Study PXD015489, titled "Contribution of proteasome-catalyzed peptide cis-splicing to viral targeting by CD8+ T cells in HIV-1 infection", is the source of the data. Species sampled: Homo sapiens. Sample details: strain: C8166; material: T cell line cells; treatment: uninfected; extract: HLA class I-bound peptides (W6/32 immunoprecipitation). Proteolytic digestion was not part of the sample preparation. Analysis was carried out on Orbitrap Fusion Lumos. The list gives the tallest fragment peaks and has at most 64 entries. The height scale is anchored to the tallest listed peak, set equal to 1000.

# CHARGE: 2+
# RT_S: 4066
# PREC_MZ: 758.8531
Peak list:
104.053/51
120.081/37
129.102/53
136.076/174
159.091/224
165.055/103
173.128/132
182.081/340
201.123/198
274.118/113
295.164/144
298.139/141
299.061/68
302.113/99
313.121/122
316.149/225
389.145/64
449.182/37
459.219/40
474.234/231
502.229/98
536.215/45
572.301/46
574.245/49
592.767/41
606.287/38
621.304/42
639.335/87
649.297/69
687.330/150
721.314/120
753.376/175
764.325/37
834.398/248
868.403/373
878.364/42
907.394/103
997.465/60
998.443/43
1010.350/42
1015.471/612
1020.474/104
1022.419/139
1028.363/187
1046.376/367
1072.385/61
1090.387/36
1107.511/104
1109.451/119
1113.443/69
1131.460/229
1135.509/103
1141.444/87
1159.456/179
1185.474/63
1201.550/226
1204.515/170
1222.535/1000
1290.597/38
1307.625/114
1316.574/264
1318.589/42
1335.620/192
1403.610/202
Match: LSDWFDNKTDLY (confidence 0.99)
Modifications: none; Bond coverage: 10 of 11; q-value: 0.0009; Species: Homo sapiens; Observed mass: 1515.692 Da; Order taken from the database: K8-T9
Peak annotations: 120.081: imm(F); 136.076: imm(Y); 159.091: imm(W); 173.128: a2; 182.081: y1; 201.123: b2; 274.118: int. DW-CO; 295.164: y2; 298.139: b3-H2O; 302.113: int. DW; 316.149: b3; 389.145: int. SDW; 449.182: int. DWF; 459.219: int. DNKT; 474.234: a4; 502.229: b4; 536.215: int. SDWF; 592.767: y9-NH3++; 621.304: a5; 639.335: y5; 649.297: b5; 753.376: y6; 764.325: b6; 868.403: y7; 878.364: b7; 997.465: y8-H2O; 998.443: y8-NH3; 1015.471: y8; 1107.511: b9; 1201.550: y9; 1204.515: b10-H2O; 1222.535: b10; 1307.625: a11; 1316.574: y10; 1318.589: b11-NH3; 1335.620: b11; 1403.610: y11